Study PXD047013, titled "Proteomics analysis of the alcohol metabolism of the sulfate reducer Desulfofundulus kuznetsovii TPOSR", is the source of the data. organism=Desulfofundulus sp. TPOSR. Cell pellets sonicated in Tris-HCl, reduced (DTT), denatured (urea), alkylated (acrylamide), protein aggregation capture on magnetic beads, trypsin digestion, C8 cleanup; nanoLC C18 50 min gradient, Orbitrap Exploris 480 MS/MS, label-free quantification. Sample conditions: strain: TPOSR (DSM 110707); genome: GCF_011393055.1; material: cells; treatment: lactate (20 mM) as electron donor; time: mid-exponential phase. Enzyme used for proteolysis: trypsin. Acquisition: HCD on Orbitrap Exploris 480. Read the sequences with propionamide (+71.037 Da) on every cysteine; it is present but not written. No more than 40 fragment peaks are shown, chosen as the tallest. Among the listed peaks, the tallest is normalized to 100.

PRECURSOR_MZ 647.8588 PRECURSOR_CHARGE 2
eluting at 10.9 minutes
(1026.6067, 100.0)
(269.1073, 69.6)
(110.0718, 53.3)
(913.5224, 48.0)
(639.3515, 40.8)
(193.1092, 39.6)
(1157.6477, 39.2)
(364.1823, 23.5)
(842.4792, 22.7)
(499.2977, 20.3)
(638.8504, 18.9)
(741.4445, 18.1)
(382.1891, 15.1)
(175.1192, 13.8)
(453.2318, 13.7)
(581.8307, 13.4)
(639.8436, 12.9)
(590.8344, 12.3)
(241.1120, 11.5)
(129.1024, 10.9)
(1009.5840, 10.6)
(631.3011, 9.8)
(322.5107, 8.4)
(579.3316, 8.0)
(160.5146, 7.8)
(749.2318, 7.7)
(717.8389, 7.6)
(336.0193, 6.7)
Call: HMLATNKPLRN (secure, 99%)
Modified residues: none | Theoretical neutral mass: 1293.6976 Da | Matched intensity: 79% | Bond coverage: 7 of 10 | From protein: 3-hydroxyacyl-CoA dehydrogenase (SAMN02745219_01818, A0A1M6GSR3) | Residues: 797-807
Peak labels:
(1026.6067, 100.0) [y9]
(269.1073, 69.6) [b2]
(110.0718, 53.3) [immonium H]
(913.5224, 48.0) [y8]
(639.3515, 40.8) [prec-NH3 2+]
(193.1092, 39.6) [unassigned]
(1157.6477, 39.2) [y10]
(364.1823, 23.5) [b3-H2O]
(842.4792, 22.7) [y7]
(499.2977, 20.3) [y4]
(638.8504, 18.9) [prec-H2O 2+]
(741.4445, 18.1) [y6]
(382.1891, 15.1) [b3]
(175.1192, 13.8) [unassigned]
(453.2318, 13.7) [b4]
(581.8307, 13.4) [b10 2+]
(639.8436, 12.9) [unassigned]
(590.8344, 12.3) [unassigned]
(241.1120, 11.5) [a2]
(129.1024, 10.9) [unassigned]
(1009.5840, 10.6) [y9-NH3]
(631.3011, 9.8) [unassigned]
(322.5107, 8.4) [unassigned]
(579.3316, 8.0) [y10 2+]
(160.5146, 7.8) [unassigned]
(749.2318, 7.7) [unassigned]
(717.8389, 7.6) [unassigned]
(336.0193, 6.7) [unassigned]